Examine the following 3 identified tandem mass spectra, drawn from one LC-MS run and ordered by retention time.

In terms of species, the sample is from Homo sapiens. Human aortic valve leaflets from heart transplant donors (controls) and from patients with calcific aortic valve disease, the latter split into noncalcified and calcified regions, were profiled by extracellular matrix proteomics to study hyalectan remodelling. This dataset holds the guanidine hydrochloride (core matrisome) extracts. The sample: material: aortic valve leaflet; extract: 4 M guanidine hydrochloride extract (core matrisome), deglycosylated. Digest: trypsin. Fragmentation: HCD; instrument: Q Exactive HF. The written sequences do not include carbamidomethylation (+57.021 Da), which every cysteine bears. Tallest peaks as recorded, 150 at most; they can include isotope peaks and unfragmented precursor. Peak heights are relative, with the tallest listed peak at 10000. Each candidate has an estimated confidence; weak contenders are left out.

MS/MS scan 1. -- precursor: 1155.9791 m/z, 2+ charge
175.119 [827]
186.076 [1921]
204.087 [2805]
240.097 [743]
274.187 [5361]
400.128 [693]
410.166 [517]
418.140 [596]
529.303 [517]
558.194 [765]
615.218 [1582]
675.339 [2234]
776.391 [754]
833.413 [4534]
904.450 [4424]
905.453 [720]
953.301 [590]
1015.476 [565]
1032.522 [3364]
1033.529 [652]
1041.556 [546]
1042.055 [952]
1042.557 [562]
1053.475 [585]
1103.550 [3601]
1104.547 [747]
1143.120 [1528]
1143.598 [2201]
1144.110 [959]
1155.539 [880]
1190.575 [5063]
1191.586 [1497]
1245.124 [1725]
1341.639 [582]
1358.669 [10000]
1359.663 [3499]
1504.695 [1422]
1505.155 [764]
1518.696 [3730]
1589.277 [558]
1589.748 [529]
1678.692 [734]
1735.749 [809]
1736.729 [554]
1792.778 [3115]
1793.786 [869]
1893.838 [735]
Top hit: EQCTGGCCPASAQAGTGQTDVR
Reliability: 99%
What each peak is: [(175.119, "y1 +R"), (274.187, "y2 +V"), (675.339, "y6"), (776.391, "y7 +T"), (833.413, "y8 +G"), (904.450, "y9 +A"), (1032.522, "y10 +Q"), (1103.550, "y11 +A"), (1190.575, "y12 +S"), (1358.669, "y14 +PA"), (1518.696, "y15 +C"), (1735.749, "y17 +GC"), (1792.778, "y18 +G"), (1893.838, "y19 +T"), (418.140, "b3 +EQC"), (953.301, "b8"), (1015.476, "y10-NH3"), (1341.639, "y14-NH3"), (240.097, "b2-H2O"), (400.128, "b3-H2O"), (558.194, "b5-H2O"), (615.218, "b6-H2O"), (905.453, "y9 isotope"), (1033.529, "y10 isotope"), (1104.547, "y11 isotope"), (1191.586, "y12 isotope"), (1359.663, "y14 isotope"), (1793.786, "y18 isotope")]

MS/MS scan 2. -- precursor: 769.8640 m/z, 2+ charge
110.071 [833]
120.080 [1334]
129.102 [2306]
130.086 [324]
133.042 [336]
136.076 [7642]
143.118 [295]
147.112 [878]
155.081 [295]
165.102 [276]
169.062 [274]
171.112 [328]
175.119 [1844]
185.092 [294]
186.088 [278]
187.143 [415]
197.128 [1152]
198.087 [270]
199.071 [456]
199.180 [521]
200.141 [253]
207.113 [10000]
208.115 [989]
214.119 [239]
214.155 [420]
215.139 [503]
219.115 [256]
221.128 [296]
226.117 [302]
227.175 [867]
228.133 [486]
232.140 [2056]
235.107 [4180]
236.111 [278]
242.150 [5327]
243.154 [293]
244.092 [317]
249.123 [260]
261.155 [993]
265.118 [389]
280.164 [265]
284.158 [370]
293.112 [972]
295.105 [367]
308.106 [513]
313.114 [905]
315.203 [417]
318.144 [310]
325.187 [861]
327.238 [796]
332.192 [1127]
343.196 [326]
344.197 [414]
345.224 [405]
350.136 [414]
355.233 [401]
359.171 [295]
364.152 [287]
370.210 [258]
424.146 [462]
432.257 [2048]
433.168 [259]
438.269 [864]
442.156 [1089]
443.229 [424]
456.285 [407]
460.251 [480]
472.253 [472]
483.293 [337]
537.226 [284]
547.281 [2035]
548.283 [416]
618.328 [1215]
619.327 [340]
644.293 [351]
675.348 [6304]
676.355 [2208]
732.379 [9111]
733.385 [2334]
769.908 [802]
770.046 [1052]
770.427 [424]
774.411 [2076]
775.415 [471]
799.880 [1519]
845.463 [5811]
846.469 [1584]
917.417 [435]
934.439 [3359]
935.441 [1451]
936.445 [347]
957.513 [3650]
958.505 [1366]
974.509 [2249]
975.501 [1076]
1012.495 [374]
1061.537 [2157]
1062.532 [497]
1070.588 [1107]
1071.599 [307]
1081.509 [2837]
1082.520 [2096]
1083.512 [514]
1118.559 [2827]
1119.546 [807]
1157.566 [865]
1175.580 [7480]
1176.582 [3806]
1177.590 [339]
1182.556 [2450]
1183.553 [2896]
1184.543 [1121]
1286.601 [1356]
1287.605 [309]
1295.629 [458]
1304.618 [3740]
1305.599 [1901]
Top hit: AYEGGSELGGWSLGR
Reliability: 99%
What each peak is: [(175.119, "y1 +R"), (232.140, "y2 +G"), (345.224, "y3 +L"), (432.257, "y4 +S"), (732.379, "y7 +GGW"), (845.463, "y8 +L"), (974.509, "y9 +E"), (1061.537, "y10 +S"), (1118.559, "y11 +G"), (1175.580, "y12 +G"), (1304.618, "y13 +E"), (235.107, "b2 +AY"), (364.152, "b3 +E"), (1157.566, "y12-H2O"), (1286.601, "y13-H2O"), (207.113, "a2"), (143.118, "LG-CO internal"), (171.112, "LG internal"), (228.133, "LGG internal"), (244.092, "EGG internal"), (265.118, "YE-CO internal"), (293.112, "YE internal"), (350.136, "YEG internal"), (136.076, "immonium Y"), (208.115, "a2 isotope"), (236.111, "b2 isotope"), (733.385, "y7 isotope"), (846.469, "y8 isotope"), (1062.532, "y10 isotope"), (1176.582, "y12 isotope"), (1177.590, "y12 2nd isotope"), (1287.605, "y13-H2O isotope")]
Likely co-fragmented peptide: AGILTFCVGASQANK (2+), giving y1 147.112, b3 242.150, y2 261.155, y3 332.192, b4 355.233, b5 456.285, y4 460.251, y5 547.281, y8 774.411, y9 934.439, y10 1081.509, y11 1182.556

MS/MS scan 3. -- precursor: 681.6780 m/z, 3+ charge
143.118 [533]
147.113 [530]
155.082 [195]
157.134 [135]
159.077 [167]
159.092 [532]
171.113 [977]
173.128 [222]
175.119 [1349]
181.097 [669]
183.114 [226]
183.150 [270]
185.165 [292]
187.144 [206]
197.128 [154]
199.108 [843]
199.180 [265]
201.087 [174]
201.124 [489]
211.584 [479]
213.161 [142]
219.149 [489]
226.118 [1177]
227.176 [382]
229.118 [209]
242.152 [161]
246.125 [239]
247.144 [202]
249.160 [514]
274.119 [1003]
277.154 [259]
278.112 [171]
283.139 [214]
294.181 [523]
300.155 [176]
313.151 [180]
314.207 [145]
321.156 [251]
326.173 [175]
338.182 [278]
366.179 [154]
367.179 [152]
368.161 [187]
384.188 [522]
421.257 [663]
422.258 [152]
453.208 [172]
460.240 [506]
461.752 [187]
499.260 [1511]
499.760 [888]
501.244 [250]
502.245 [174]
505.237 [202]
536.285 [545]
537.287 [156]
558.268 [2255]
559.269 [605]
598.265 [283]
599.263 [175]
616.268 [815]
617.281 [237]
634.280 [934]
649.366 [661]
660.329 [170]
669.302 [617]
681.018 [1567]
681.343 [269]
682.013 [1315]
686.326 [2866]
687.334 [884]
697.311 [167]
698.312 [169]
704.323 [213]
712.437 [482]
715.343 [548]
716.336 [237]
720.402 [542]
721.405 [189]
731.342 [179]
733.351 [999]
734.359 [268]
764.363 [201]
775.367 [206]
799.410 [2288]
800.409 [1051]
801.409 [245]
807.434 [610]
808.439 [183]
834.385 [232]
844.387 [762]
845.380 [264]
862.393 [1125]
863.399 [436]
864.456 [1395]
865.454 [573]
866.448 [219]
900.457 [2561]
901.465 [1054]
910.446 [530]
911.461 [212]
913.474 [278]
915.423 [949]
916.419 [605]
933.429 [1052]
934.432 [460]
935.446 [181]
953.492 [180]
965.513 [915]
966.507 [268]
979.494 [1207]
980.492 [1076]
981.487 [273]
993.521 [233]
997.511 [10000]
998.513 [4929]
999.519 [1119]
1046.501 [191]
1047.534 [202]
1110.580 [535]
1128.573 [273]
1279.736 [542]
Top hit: TGPQSYVEALPTIQGYYR
Reliability: 99%
What each peak is: [(175.119, "y1 +R"), (338.182, "y2 +Y"), (501.244, "y3 +Y"), (558.268, "y4 +G"), (686.326, "y5 +Q"), (799.410, "y6 +I"), (900.457, "y7 +T"), (997.511, "y8 +P"), (499.260, "y8++"), (1110.580, "y9 +L"), (159.077, "b2 +TG"), (384.188, "b4 +PQ"), (634.280, "b6 +SY"), (733.351, "b7 +V"), (862.393, "b8 +E"), (933.429, "b9 +A"), (321.156, "y2-NH3"), (669.302, "y5-NH3"), (979.494, "y8-H2O"), (366.179, "b4-H2O"), (453.208, "b5-H2O"), (616.268, "b6-H2O"), (715.343, "b7-H2O"), (844.387, "b8-H2O"), (915.423, "b9-H2O"), (155.082, "GP internal"), (171.113, "PT-CO internal"), (181.097, "PT-H2O internal"), (199.108, "PT internal"), (201.087, "EA internal"), (201.124, "VE-CO internal"), (226.118, "PQ internal"), (229.118, "VE internal"), (242.152, "IQ internal"), (283.139, "GPQ internal"), (300.155, "VEA internal"), (313.151, "PQS internal"), (704.323, "PQSYVE internal"), (499.760, "y8++ isotope"), (502.245, "y3 isotope"), (559.269, "y4 isotope"), (687.334, "y5 isotope"), (734.359, "b7 isotope"), (800.409, "y6 isotope"), (801.409, "y6 2nd isotope"), (863.399, "b8 isotope"), (901.465, "y7 isotope"), (916.419, "b9-H2O isotope"), (934.432, "b9 isotope"), (980.492, "y8-H2O isotope"), (981.487, "y8-H2O 2nd isotope"), (998.513, "y8 isotope"), (999.519, "y8 2nd isotope")]